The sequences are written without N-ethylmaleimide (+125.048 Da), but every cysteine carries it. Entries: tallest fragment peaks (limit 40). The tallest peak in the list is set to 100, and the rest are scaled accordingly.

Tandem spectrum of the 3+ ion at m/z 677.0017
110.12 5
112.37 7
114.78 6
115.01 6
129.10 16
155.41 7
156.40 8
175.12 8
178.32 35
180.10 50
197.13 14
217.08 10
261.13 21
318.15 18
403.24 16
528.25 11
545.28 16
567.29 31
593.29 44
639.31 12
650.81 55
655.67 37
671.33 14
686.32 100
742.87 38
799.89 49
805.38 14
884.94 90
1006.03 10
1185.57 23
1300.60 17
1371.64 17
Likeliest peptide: IM(+15.99)GLNLADGGH(+15.99)LTHGAYTR
Confidence: favoured, 65%
Not ruled out: IM(+15.99)GLNLADGGHLTH(+15.99)GAYTR, outside chance, 5%
The peaks do not settle the modification site.
Identified fragments (first sequence):
110.12 5 ?
112.37 7 ?
114.78 6 ?
115.01 6 ?
129.10 16 ?
155.41 7 ?
156.40 8 ?
175.12 8 y1
178.32 35 ?
180.10 50 ?
197.13 14 b2-CH4SO
217.08 10 ?
261.13 21 b2
318.15 18 b3
403.24 16 ?
528.25 11 b5-NH3
545.28 16 b5
567.29 31 y5
593.29 44 y11²⁺
639.31 12 y18³⁺
650.81 55 y12²⁺
655.67 37 p-CH4SO³⁺
671.33 14 p-NH3³⁺
686.32 100 y13²⁺
742.87 38 y14²⁺
799.89 49 y15²⁺
805.38 14 y7
884.94 90 y17²⁺
1006.03 10 ?
1185.57 23 y11
1300.60 17 y12
1371.64 17 y13

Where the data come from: Species in the dataset: Yarrowia lipolytica and Rhodotorula toruloides. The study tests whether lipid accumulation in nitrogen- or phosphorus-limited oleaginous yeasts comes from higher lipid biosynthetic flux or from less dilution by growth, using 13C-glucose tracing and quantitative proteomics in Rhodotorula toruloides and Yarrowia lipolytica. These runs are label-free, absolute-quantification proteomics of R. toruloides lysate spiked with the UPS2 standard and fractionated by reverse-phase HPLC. Conditions of this sample: strain: IFO0880; material: cells; method: label-free data-dependent acquisition, Orbitrap Fusion Lumos. Proteolysis was carried out with trypsin. Spectra were acquired by HCD fragmentation.